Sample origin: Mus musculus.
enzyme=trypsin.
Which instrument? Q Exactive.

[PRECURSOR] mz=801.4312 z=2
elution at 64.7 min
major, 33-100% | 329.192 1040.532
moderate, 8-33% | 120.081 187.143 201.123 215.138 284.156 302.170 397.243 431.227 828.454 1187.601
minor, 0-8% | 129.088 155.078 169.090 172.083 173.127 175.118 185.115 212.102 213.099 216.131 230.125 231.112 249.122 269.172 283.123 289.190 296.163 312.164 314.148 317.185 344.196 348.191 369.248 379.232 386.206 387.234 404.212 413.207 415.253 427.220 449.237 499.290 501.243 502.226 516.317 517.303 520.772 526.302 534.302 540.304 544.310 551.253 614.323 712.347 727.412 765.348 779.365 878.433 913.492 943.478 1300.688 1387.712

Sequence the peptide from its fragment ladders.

The 2+ precursor ion, m/z 801.4312, has neutral mass 1600.848 Da.

y ions in order from the C-terminus, measured from water plus a proton (19.018):
y1 175.118: +156.100 = R
y3 329.192: +154.074 = a gap (could be G + P, in either order)
y5 501.243: +172.051 = a gap (could be D + G, in either order)
y6 614.323: +113.080 = L/I
y7 727.412: +113.089 = L/I
y8 828.454: +101.042 = T
y9 943.478: +115.024 = D
y10 1040.532: +97.054 = P
y11 1187.601: +147.069 = F
y12 1300.688: +113.087 = L/I
y13 1387.712: +87.024 = S
From the last y ion to the whole peptide (MH+): 214.14 = a gap (could be L/I + T, in either order)

The b series goes from the N-terminus, and its starting value is a proton (1.007):
b2 215.138: +214.131 = a gap (could be L/I + T, in either order)
b3 302.170: +87.032 = S
b4 415.253: +113.083 = L/I

The steps fix <214.131>SLFPDTLL<172.051><154.074>R, where a mass stands for residues that they leave open. Read L as L or I.

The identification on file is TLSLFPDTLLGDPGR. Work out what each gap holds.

Gap 214.131 -> TL (214.132)
Gap 172.051 -> GD (172.048)
Gap 154.074 -> PG (154.074)
Total: 1600.846 Da calculated, 1600.848 Da from the precursor.

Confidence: 99%
Peak labels: 175.118 y1, 329.192 y3, 501.243 y5, 614.323 y6, 727.412 y7, 828.454 y8, 943.478 y9, 1040.532 y10, 520.772 y10^2, 1187.601 y11, 1300.688 y12, 1387.712 y13, 215.138 b2, 302.170 b3, 415.253 b4, 312.164 y3-17, 284.156 b3-18, 397.243 b4-18, 544.310 b5-18, 187.143 a2, 173.127 internal LS-28, 201.123 internal LS, 348.191 internal SLF, 427.220 internal PDTL, 540.304 internal PDTLL, 120.081 Imm-F